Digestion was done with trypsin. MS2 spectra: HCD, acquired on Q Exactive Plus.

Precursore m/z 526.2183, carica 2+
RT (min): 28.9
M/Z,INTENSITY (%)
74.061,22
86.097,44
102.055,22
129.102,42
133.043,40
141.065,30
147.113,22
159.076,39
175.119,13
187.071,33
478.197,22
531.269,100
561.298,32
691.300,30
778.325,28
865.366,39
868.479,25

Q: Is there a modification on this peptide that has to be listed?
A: Yes. Present: carbamidomethylation on C5 and carbamidomethylation on C8.

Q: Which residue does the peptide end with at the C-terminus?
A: Residue: arginine (R).

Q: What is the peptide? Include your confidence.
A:
1. GESSC[Carbamidomethyl]PVC[Carbamidomethyl]R: 99%

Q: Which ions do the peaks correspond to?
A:
175.119	y1
531.269	y4
691.300	y5
778.325	y6
865.366	y7
187.071	b2
159.076	a2
102.055	imm. E
133.043	imm. C(cam)

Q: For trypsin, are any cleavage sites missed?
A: Missed cleavages: none.

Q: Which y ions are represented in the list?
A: y1, y4, y5, y6 and y7.

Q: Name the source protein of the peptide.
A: Tripartite motif-containing protein 5 (TRIM5, Q9C035), residues 51 to 59.

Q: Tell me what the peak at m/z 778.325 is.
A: mz=778.325; ion=y6; description=the last 6 residues (SCPVCR), charge 1+